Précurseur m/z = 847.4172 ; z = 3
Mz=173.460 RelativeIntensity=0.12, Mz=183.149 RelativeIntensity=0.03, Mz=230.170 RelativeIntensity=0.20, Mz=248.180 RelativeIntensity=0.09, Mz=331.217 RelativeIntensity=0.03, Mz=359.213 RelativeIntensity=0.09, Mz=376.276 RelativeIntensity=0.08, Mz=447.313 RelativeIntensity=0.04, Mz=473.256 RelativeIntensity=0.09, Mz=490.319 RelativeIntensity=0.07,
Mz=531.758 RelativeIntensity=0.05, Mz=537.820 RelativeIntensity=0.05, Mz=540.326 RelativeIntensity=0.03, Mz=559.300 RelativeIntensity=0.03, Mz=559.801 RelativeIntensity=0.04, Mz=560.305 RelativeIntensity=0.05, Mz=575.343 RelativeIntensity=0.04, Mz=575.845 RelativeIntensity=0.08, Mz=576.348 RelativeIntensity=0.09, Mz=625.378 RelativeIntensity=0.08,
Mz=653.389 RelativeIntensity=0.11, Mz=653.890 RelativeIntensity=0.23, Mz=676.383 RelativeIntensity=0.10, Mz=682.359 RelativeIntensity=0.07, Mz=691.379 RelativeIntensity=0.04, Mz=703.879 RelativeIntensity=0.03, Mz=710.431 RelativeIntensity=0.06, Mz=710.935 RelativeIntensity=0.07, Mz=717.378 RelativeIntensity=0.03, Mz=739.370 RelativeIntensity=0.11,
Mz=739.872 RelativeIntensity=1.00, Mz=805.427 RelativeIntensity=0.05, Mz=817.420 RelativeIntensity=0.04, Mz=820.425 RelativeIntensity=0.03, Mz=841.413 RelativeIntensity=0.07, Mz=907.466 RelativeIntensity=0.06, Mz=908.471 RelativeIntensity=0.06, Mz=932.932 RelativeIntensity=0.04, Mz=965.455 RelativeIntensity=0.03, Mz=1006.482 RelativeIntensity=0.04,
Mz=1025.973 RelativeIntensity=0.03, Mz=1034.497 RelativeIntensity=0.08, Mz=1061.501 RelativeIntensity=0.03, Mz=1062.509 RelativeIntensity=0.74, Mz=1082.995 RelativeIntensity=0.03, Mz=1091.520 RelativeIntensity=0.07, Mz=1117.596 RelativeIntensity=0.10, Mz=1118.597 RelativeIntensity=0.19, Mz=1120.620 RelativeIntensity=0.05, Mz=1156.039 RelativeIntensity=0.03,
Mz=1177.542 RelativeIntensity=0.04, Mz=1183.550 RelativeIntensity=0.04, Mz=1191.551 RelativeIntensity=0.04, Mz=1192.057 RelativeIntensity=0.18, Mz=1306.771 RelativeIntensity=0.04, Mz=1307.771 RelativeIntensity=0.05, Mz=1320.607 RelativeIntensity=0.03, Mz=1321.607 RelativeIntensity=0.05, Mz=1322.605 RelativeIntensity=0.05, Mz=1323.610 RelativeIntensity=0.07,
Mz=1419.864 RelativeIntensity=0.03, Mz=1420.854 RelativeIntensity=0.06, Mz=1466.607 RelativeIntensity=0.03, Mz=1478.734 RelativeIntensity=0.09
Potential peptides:
* [TMT6plex]-ENPFK[TMT6plex]C[Carbamidomethyl]EDPC[Carbamidomethyl]EGENK[TMT6plex] 99%
Mods: a TMT 6/10/11-plex tag on the N-terminus, a TMT 6/10/11-plex tag on K5, carbamidomethylation on C6, carbamidomethylation on C10 and a TMT 6/10/11-plex tag on K15 | Molecular formula: C99[13C]12H173N24[15N]3O36S2 | Calculated monoisotopic mass: 2539.2292 Da | Precursor error: +0.2 ppm | Bonds covered: 11 of 14 | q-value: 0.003 | Species: Homo sapiens | Specificity: one end was not made by the enzyme | Order not fixed by the main ion series: P3-F4, C6-E7, G12-E13
Fragment matches:
- whole tag, 230.170
- a1, 331.217
- b1, 359.213
- y1, 376.276
- b2, 473.256
- y2, 490.319
- y7++, 531.758
- b5++, 537.820
- y4, 676.383
- b7++, 682.359
- b4, 717.378
- b8++, 739.872
- y5, 805.427
- prec-H2O+++, 841.413
- b11++, 932.932
- y6, 965.455
- internal PFK[TMT6plex]C[Carbamidomethyl]ED, 1006.482
- b13++, 1025.973
- y13++, 1034.497
- y7, 1062.509
- b14++, 1082.995
- y14++, 1091.520
- y8, 1177.542
- y10, 1466.607
- b8, 1478.734

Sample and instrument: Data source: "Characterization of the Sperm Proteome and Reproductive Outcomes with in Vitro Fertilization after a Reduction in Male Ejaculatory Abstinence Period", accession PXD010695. The sample analysed here came from Homo sapiens. Recorded for this sample: material: sperm from semen; clinical group: normal. Proteolysis: trypsin. Fragment spectra were generated by HCD and measured on Orbitrap Fusion.